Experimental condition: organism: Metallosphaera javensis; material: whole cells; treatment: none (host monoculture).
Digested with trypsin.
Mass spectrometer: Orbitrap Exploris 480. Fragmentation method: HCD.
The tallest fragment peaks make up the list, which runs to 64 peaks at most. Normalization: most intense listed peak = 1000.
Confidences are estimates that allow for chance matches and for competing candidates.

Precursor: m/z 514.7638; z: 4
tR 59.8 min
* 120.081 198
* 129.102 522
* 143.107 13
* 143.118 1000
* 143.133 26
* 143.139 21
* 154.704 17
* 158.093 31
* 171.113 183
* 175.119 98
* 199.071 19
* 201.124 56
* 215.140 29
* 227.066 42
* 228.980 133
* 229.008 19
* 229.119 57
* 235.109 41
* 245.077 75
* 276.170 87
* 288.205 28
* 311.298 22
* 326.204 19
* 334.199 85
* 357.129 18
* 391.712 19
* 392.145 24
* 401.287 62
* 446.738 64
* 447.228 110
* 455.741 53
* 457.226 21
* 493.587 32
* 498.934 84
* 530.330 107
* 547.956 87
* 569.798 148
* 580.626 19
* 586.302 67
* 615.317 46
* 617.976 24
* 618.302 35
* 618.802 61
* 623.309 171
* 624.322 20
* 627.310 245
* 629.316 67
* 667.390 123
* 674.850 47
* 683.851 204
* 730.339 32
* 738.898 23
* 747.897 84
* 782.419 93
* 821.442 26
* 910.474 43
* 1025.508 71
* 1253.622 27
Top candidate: GLEDFKIDLDQDHELLR [99%]
Modifications: none | Monoisotopic mass: 2055.0273 Da | Mass error: -0.6 ppm | Explained intensity: 76% | Cleavages seen: 15 of 16 | Measured neutral mass: 2055.026 Da
Annotation: 143.118 is a_2 | 627.310 is y_10²⁺ | 683.851 is y_11²⁺ | 120.081 is immonium F | 171.113 is b_2 | 569.798 is y_9²⁺ | 667.390 is y_5 | 447.228 is y_7-NH3²⁺ | 530.330 is y_4 | 175.119 is y_1 | 782.419 is y_6 | 276.170 is int(FK) | 547.956 is y_13³⁺ | 334.199 is y_5²⁺ | 747.897 is y_12²⁺ | 498.934 is y_12³⁺ | 245.077 is int(ED) | 1025.508 is y_8 | 586.302 is y_14³⁺ | 629.316 is y_15³⁺ | 446.738 is y_7-H2O²⁺ | 401.287 is y_3 | 618.802 is y_10-NH3²⁺ | 229.119 is int(ID) | 201.124 is int(ID-CO) | 455.741 is y_7²⁺ | 674.850 is y_11-H2O²⁺ | 910.474 is y_7 | 227.066 is int(ED-H2O) | 618.302 is y_10-H2O²⁺ | 158.093 is y_1-NH3 | 288.205 is y_2 | 1253.622 is y_10 | 821.442 is y_13²⁺ | 392.145 is int(EDF) | 738.898 is y_12-H2O²⁺ | 391.712 is y_6²⁺